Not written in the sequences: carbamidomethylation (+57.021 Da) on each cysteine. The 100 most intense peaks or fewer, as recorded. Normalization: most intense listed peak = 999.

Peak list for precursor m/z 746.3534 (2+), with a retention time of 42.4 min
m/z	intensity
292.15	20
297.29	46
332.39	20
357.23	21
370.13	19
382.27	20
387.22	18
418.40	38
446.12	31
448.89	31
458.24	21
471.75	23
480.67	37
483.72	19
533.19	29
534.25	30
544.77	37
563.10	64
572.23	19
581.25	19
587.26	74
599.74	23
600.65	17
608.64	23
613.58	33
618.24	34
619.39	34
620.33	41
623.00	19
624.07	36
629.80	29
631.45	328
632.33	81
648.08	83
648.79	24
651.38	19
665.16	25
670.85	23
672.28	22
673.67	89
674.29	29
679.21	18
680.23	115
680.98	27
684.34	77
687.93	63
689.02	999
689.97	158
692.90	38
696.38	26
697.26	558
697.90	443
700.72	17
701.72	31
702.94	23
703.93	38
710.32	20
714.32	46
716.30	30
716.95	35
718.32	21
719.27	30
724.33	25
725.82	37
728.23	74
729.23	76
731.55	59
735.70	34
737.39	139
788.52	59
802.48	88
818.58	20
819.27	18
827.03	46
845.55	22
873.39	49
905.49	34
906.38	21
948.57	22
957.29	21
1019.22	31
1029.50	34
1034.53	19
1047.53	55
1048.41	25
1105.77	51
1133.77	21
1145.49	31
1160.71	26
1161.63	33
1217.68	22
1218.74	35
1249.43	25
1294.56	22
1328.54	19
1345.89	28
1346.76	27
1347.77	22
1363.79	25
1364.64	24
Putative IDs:
1. DDRAESQASSLGQK 99%
Modified residues: none | Calculated monoisotopic mass: 1490.6961 Da | Backbone bonds with an ion: 12 of 13 | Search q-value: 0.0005 | Precursor neutral mass: 1490.692 Da | Order taken from the database: none
Peak identities: 332.39 (y(3)) | 387.22 (b(3)) | 458.24 (b(4)) | 587.26 (b(5)) | 619.39 (y(6)) | 631.45 (y(12)^2) | 673.67 (b(13)^2) | 674.29 (b(6)) | 680.23 (y(13)-H2O^2) | 689.02 (y(13)^2) | 737.39 (prec-H2O^2) | 802.48 (b(7)) | 818.58 (y(8)) | 873.39 (b(8)) | 905.49 (y(9)) | 906.38 (y(9) isotope) | 1029.50 (b(10)-H2O) | 1047.53 (b(10)) | 1048.41 (b(10) isotope) | 1160.71 (b(11)) | 1217.68 (b(12))

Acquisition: The sample originates from Homo sapiens. Cell lysis in Triton X-100 buffer, immunoprecipitation with p110alpha/p85alpha antibodies or IgG on protein A beads, 8% SDS-PAGE, Coomassie, excision of >170 kDa band, in-gel trypsin digestion, nanoLC-MS/MS on Orbitrap Elite. Conditions of this sample: strain: CAL-51; material: cell lysate immunoprecipitate; health: breast carcinoma; treatment: control IgG; extract: SDS-PAGE gel band above 170 kDa. Protein digestion was performed with trypsin. Instrument | LTQ Orbitrap Elite. Expect fragment mass errors of up to 0.5 m/z.